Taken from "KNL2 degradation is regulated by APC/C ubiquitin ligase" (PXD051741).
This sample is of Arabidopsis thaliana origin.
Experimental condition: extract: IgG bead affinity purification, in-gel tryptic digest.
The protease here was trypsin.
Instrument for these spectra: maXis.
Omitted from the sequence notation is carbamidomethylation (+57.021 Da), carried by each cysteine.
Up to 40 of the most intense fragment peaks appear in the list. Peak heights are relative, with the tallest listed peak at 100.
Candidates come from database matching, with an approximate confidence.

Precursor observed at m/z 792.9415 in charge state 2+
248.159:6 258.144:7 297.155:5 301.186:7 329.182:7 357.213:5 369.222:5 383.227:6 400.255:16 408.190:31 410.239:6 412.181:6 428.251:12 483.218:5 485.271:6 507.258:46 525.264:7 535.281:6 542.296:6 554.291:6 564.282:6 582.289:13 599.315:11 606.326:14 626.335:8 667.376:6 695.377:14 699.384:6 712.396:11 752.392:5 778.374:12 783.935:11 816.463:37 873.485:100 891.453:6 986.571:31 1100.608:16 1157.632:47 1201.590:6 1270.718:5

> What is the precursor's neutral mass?
The m/z less the proton mass (1.00728), all multiplied by 2, is 1583.868 Da.

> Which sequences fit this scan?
{"VASGLGNLGPLVVCTK": "99%"}

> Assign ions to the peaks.
248.159 -> y_2, 258.144 -> b_3, 297.155 -> b_4-H2O, 329.182 -> int(ASGL), 400.255 -> a_5, 408.190 -> y_3, 410.239 -> b_5-H2O, 428.251 -> b_5, 485.271 -> b_6, 507.258 -> y_4, 542.296 -> y_10-NH3²⁺, 582.289 -> b_7-NH3, 599.315 -> b_7, 606.326 -> y_5, 695.377 -> b_8-NH3, 712.396 -> b_8, 752.392 -> b_9-NH3, 783.935 -> precursor-H2O²⁺, 816.463 -> y_7, 873.485 -> y_8, 986.571 -> y_9, 1100.608 -> y_10, 1157.632 -> y_11, 1270.718 -> y_12